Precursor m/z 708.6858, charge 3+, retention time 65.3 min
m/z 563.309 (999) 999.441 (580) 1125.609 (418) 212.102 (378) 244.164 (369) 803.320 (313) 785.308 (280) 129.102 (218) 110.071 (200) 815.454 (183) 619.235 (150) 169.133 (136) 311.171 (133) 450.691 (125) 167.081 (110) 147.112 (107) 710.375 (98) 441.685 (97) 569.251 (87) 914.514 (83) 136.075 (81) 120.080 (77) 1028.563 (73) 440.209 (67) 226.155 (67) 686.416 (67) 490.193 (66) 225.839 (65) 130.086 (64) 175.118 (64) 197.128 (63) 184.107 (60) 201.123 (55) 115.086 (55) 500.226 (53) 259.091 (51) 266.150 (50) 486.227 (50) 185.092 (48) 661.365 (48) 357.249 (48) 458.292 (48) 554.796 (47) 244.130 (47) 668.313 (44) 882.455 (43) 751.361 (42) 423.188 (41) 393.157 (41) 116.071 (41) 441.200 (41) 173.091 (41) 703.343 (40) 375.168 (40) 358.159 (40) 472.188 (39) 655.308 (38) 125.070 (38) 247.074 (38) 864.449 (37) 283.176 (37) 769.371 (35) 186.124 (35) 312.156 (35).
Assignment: KDMDEPSPVPNVEEVTLPK - almost certain
Modifications: none; Theoretical neutral mass: 2123.0456 Da; Share of listed intensity explained: 82%; Species: Homo sapiens; Specificity: one end was not made by the enzyme; Residues the ladder does not order: K1-D2, P6-S7, E14-V15
Explained peaks:
m/z 563.309 (999) [y10(2+)] 999.441 (580) [b9] 1125.609 (418) [y10] 212.102 (378) [internal PN] 244.164 (369) [y2] 803.320 (313) [b7] 785.308 (280) [b7-H2O] 129.102 (218) [y1-H2O] 110.071 (200) [unknown] 815.454 (183) [y7] 619.235 (150) [b5] 169.133 (136) [internal PV-CO] 311.171 (133) [internal VPN] 450.691 (125) [b8(2+)] 167.081 (110) [internal PS-H2O] 147.112 (107) [y1] 710.375 (98) [unknown] 441.685 (97) [b8-H2O(2+)] 569.251 (87) [internal PNVEE] 914.514 (83) [y8] 136.075 (81) [unknown] 120.080 (77) [unknown] 1028.563 (73) [y9] 440.209 (67) [internal PNVE] 226.155 (67) [y2-H2O] 686.416 (67) [y6] 490.193 (66) [b4] 225.839 (65) [unknown] 130.086 (64) [y1-NH3] 175.118 (64) [unknown] 197.128 (63) [internal PV] 184.107 (60) [internal PN-CO] 201.123 (55) [internal VT] 115.086 (55) [unknown] 500.226 (53) [b9(2+)] 259.091 (51) [internal EE] 266.150 (50) [unknown] 486.227 (50) [unknown] 185.092 (48) [internal PS] 661.365 (48) [y12(2+)] 357.249 (48) [y3] 458.292 (48) [y4] 554.796 (47) [y10-NH3(2+)] 244.130 (47) [b2] 668.313 (44) [unknown] 882.455 (43) [unknown] 751.361 (42) [unknown] 423.188 (41) [unknown] 393.157 (41) [b7-H2O(2+)] 116.071 (41) [unknown] 441.200 (41) [unknown] 173.091 (41) [unknown] 703.343 (40) [unknown] 375.168 (40) [b3] 358.159 (40) [internal VEE] 472.188 (39) [b4-H2O] 655.308 (38) [b12(2+)] 125.070 (38) [unknown] 247.074 (38) [internal DM] 864.449 (37) [unknown] 283.176 (37) [unknown] 769.371 (35) [unknown] 186.124 (35) [unknown] 312.156 (35) [unknown].

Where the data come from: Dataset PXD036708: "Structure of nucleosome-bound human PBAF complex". The sample is from Homo sapiens. Recorded for this sample: strain: Expi293F; material: purified recombinant PBAF complex bound to acetylated nucleosome; treatment: DSS cross-linking with ADP-BeF3. The sample was digested using trypsin. The mass spectrometer used was Q Exactive, with HCD as the fragmentation method.